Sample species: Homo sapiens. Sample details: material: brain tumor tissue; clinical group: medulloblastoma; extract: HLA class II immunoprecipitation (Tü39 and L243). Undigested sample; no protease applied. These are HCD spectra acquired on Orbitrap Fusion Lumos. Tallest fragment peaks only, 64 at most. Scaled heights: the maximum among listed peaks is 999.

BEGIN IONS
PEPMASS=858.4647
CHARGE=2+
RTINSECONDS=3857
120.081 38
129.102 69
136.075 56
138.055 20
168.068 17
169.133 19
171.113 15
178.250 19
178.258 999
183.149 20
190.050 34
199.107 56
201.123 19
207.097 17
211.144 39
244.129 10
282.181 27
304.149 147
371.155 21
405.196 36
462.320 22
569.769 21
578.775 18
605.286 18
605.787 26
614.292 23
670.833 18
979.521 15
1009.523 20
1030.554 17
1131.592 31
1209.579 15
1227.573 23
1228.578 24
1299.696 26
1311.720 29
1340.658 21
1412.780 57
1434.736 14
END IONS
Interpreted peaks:
m/z 207.097: y(2) +TS
m/z 304.149: y(3) +P
m/z 405.196: y(4) +T
m/z 1434.736: y(13)
m/z 211.144: b(2) +IP
m/z 282.181: b(3) +A
m/z 1311.720: b(12)
m/z 1412.780: b(13) +T
m/z 183.149: a(2)
m/z 120.081: immonium F
Peptide call: IPAPTDLKFTQVTPTS (90%)
PTMs: none
Precursor error: +0.4 ppm
Share of listed intensity explained: 20%
Backbone bonds with an ion: 5 of 15
Observed mass: 1714.915 Da